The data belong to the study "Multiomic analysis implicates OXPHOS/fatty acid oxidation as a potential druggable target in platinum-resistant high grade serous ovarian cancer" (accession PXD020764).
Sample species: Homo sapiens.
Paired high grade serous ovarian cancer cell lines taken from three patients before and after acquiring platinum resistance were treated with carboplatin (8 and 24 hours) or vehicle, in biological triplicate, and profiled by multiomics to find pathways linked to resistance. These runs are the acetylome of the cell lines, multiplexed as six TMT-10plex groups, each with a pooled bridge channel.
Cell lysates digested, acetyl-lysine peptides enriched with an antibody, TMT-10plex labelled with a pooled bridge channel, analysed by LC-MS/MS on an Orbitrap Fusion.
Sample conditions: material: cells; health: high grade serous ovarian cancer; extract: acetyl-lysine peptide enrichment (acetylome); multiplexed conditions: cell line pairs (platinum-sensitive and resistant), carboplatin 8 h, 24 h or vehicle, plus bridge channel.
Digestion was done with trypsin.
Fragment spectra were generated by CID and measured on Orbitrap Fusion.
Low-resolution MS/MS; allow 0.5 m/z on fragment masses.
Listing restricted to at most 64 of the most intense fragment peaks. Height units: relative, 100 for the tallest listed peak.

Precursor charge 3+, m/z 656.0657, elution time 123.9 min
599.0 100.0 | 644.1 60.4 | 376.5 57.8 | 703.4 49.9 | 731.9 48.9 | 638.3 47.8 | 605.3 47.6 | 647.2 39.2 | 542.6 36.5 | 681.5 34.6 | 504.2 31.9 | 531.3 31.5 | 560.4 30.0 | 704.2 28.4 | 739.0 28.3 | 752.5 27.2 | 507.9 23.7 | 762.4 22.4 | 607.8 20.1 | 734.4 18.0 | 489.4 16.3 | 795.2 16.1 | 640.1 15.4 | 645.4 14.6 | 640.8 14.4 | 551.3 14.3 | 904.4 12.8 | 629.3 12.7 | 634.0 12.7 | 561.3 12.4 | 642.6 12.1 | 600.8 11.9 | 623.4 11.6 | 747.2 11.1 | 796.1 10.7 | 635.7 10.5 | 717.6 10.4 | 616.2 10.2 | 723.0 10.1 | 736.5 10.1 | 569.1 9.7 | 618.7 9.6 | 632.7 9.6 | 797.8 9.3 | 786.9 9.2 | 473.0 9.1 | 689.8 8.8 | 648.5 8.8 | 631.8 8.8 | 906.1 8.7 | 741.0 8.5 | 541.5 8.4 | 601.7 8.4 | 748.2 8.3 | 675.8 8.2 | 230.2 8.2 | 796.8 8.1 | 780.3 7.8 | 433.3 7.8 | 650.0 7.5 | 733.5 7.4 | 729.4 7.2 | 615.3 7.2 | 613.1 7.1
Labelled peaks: y1 +K[TMT6plex] (376.5), y2 +Q (504.2), y3 +T (605.3), y4 +F (752.5), y5²⁺ +L (433.3), b7²⁺ (507.9), b8²⁺ +S (551.3), b10²⁺ +LF (681.5), b11²⁺ +T (731.9), y4-H2O (734.4), b4-H2O (729.4), b8-H2O²⁺ (542.6), b9-H2O²⁺ (599.0)
Interpretation: [TMT6plex]-AK[Acetyl]LYPVASLFTQK[TMT6plex], 99%
Monoisotopic mass: 1965.1705 Da
Precursor mass error: +2.4 ppm
Intensity explained: 37%
Cleavages seen: 6 of 12
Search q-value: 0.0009